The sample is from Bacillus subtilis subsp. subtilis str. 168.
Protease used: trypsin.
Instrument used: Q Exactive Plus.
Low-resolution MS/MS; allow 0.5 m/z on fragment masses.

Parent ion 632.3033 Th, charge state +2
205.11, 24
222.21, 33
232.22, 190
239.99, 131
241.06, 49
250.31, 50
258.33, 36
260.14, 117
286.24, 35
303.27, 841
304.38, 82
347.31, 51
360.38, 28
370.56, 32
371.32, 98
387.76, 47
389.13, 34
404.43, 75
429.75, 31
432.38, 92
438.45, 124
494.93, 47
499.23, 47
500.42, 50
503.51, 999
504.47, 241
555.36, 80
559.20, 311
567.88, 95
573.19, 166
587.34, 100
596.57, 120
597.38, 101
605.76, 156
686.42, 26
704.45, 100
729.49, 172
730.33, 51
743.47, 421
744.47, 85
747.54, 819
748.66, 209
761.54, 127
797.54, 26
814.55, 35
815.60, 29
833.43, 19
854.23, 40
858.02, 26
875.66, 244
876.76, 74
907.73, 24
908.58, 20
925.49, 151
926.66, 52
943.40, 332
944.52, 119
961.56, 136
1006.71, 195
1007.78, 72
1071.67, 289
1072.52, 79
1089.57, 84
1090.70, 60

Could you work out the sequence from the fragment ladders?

The precursor ion (m/z 632.3033, charge 2+) has a neutral mass of 1262.592 Da.

In the y series, reading runs from the C-terminus and begins at water plus a proton (19.018):
y2 303.27: +284.25 = perhaps F + H, or H + M(+15.99), or K/Q + R (order unknown)
y3 432.38: +129.11 = E
y4 503.51: +71.13 = A
y6 747.54: +244.03 = perhaps D + E, or F + P, or L/I + M, or M(+15.99) + P (order unknown)
y7 875.66: +128.12 = K/Q
y8 1006.71: +131.05 = M
MH+ exceeds the last y ion by 256.89, corresponding to perhaps A + W, or C(+57.02) + P, or E + K/Q, or R + T (order unknown)

b ladder, starting at 1.007 for a proton, read from the N-terminus:
b2 258.33: +257.32 = perhaps A + W, or C(+57.02) + P, or E + K/Q, or R + T (order unknown)
b? 761.54: +503.21 = an unassigned stretch
b? 961.56: +200.02 = perhaps A + E, or L/I + S, or T + V (order unknown)
b? 1089.57: +128.01 = K/Q
Gap from the last b ion to MH+ - H2O: 156.02 = R

What the steps support is {257.32}M(K/Q){244.03}AE(K/Q)R; they leave the rest open.

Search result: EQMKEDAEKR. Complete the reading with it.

257.32: EQ, 257.101 by calculation
244.03: ED, 244.070 by calculation
Calculated mass 1262.593 Da; observed 1262.592 Da.

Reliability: 0.99
Fragment annotation: y2 303.27, y3 432.38, y4 503.51, y6 747.54, y7 875.66, y7²⁺ 438.45, y8 1006.71, y9²⁺ 567.88, b2 258.33, b6 761.54, b8 961.56, b9 1089.57, y6-H2O 729.49, y9-H2O²⁺ 559.20, b3-H2O 371.32, b4-NH3 500.42, b6-H2O 743.47, b7-H2O 814.55, b9-H2O 1071.67, y4 iso1 504.47, y6-H2O iso1 730.33, y6 iso1 748.66, y7 iso1 876.76, y8 iso1 1007.78, b9-H2O iso1 1072.52, b9 iso1 1090.70